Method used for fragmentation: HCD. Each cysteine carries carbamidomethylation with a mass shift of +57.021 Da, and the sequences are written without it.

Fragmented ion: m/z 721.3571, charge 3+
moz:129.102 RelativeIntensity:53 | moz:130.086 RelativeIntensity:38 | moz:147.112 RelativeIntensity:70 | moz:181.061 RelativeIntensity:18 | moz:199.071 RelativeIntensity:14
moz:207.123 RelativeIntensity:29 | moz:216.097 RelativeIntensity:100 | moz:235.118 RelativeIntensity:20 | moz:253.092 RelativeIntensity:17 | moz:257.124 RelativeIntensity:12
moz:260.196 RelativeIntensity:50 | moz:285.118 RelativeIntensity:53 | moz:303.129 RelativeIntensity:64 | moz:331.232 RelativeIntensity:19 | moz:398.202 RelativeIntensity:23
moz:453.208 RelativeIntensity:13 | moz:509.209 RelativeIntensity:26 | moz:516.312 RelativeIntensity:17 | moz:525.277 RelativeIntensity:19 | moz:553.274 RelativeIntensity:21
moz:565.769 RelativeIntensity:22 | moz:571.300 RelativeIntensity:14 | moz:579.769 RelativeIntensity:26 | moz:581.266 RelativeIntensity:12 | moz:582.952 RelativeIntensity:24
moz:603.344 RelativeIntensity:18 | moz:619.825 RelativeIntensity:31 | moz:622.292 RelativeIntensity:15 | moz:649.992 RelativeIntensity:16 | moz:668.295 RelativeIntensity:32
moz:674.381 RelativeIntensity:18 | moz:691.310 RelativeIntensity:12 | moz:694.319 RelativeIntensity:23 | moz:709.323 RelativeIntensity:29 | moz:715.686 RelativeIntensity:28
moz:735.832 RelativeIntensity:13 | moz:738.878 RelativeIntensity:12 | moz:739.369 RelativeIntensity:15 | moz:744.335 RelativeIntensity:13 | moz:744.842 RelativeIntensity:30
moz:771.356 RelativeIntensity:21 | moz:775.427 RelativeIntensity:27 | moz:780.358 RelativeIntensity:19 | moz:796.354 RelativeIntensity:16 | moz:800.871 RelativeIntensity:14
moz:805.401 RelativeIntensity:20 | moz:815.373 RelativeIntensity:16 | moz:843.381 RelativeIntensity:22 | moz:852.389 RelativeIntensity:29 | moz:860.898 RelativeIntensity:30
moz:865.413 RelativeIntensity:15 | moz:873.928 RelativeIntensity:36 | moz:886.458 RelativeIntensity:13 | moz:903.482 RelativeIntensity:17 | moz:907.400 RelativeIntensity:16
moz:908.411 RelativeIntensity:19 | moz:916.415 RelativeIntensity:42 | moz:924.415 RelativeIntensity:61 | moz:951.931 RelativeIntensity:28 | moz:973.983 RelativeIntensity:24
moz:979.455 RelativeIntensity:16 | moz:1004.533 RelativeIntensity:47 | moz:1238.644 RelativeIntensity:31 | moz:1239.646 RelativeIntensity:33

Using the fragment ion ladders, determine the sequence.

The neutral mass of the precursor (m/z 721.3571, 3+) is 2161.049 Da.

y series from the C-terminal end, starting value H2O + H+ (19.018):
y1 147.112: +128.094 = K
y2 260.196: +113.084 = L/I
y3 331.232: +71.036 = A
y5 516.312: +185.080 = tentatively A + N, or G + Q, order unknown
y6 603.344: +87.032 = S
y7 674.381: +71.037 = A
y8 775.427: +101.046 = T
y9 903.482: +128.055 = Q
y10 1004.533: +101.051 = T
y12 1238.644: +234.111 = tentatively A + Y, or F + S, or H + P, order unknown
MH+ - last y ion: 923.41 = a gap (residues unknown)

Stepping through the b ions from the N-terminus, beginning from a proton (1.007):
b2 216.097: +215.090 = tentatively N + T, or Q + S, order unknown
b3 303.129: +87.032 = S
b5 553.274: +250.145 = tentatively H + L/I, order unknown
b6 668.295: +115.021 = D
b7 796.354: +128.059 = Q
b8 924.415: +128.061 = Q

Putting the steps together: <215.090>S<250.145>DQQ<234.111>TQTAS<185.080>ALK. This is not a full sequence. Mass does not tell L from I, so L stands for either.

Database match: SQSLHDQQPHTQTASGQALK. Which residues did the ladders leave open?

215.090: SQ, 215.091 by calculation
250.145: LH, 250.143 by calculation
234.111: PH, 234.112 by calculation
185.080: GQ, 185.080 by calculation
Calculated mass 2161.051 Da; observed 2161.049 Da.

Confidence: 99%
Annotated peaks: 147.11 (y1) | 260.20 (y2) | 331.23 (y3) | 516.31 (y5) | 603.34 (y6) | 674.38 (y7) | 775.43 (y8) | 903.48 (y9) | 1004.53 (y10) | 571.30 (y11^2+) | 1238.64 (y12) | 619.83 (y12^2+) | 805.40 (y15^2+) | 873.93 (y16^2+) | 973.98 (y18^2+) | 216.10 (b2) | 303.13 (b3) | 553.27 (b5) | 668.30 (b6) | 796.35 (b7) | 924.42 (b8) | 579.77 (b10^2+) | 694.32 (b12^2+) | 744.84 (b13^2+) | 780.36 (b14^2+) | 852.39 (b16^2+) | 916.42 (b17^2+) | 951.93 (b18^2+) | 129.10 (y1-18) | 130.09 (y1-17) | 886.46 (y9-17) | 738.88 (y14-18^2+) | 739.37 (y14-17^2+) | 865.41 (y16-17^2+) | 199.07 (b2-17) | 285.12 (b3-18) | 398.20 (b4-18) | 735.83 (b13-18^2+) | 771.36 (b14-18^2+) | 843.38 (b16-18^2+) | 525.28 (a5) | 715.69 (precursor-17^3+) | 207.12 (int(PH-28)) | 235.12 (int(PH)) | 253.09 (int(HD)) | 257.12 (int(QQ)) | 453.21 (int(SLHD)) | 509.21 (int(HDQQ)) | 1239.65 (y12 isotope)